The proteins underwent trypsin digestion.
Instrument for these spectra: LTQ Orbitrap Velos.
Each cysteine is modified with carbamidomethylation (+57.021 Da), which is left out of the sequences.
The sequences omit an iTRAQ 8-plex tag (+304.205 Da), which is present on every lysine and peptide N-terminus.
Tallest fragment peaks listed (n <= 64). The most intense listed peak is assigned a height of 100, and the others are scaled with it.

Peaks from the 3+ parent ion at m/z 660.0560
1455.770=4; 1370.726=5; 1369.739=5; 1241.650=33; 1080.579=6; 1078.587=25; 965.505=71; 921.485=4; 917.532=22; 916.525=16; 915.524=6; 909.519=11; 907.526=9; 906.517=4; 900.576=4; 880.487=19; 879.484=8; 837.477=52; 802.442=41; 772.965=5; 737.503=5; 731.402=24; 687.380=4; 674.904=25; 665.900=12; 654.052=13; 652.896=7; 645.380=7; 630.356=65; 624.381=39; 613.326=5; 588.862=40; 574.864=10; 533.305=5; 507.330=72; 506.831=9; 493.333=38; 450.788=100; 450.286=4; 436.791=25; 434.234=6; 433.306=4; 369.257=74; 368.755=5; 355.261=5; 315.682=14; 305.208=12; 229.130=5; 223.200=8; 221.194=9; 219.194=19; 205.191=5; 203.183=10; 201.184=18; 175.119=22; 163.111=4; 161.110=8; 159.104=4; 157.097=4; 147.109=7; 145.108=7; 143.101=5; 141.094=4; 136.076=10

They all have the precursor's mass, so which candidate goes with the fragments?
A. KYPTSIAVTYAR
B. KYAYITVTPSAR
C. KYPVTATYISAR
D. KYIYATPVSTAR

The answer is D.

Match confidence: 99%
What each peak is:
b2++: 450.79
b1++: 369.26
b3++: 507.33
y9+: 965.51
y6+: 630.36
y8+: 802.44
b4++: 588.86
b5++: 624.38
y11+: 1241.65
y10+: 1078.59
b6++: 674.90
y7+: 731.40
y1+: 175.12
y6++: 315.68
p-H2O+++: 654.05
b6-H2O++: 665.90
imm(Y): 136.08
y4+: 434.23
b8++: 772.97
y2-NH3+: 229.13
b1+: 737.50
y6-NH3+: 613.33
y5+: 533.31
b2+: 900.58